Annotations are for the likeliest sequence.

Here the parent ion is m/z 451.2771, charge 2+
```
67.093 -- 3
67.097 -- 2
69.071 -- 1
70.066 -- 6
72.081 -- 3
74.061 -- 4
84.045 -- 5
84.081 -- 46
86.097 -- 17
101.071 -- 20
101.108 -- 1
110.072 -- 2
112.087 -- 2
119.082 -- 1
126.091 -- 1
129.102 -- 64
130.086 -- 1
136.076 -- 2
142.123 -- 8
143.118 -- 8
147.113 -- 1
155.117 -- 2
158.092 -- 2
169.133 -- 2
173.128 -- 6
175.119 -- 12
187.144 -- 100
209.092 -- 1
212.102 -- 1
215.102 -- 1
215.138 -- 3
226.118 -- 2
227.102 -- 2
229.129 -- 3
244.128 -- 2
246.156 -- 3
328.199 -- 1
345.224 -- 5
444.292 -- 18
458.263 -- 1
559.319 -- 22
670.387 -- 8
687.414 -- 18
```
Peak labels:
175.119  y1+ +R
246.156  y2+ +A
345.224  y3+ +V
444.292  y4+ +V
559.319  y5+ +D
687.414  y6+ +K
215.138  b2+ +TI
458.263  b4+ +KD
158.092  y1-NH3+
229.129  y2-NH3+
328.199  y3-NH3+
670.387  y6-NH3+
74.061  a1+
187.144  a2+
215.102  DV internal
244.128  KD internal
72.081  imm(V)
84.081  imm(K-NH3)
86.097  imm(L/I)
101.108  imm(K)
112.087  imm(R-NH3)
Assignment: TIKDVVAR
Assignment confidence: 99%
Mods: none; Molecular formula: C39H72N12O12; Calculated monoisotopic mass: 900.5393 Da; Precursor mass error: +0.4 ppm; Intensity explained: 66%; Bond coverage: 6 of 7; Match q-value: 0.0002; Organism: Priestia megaterium; Neutral mass: 900.540 Da; Order taken from the database: T1-I2

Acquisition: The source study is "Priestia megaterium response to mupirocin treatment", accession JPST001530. Material from Priestia megaterium NBRC 15308 = ATCC 14581 was analysed. Sample details: strain: NBRC 15308 (ATCC 14581). The peptides result from digestion with trypsin. Measured on Q Exactive.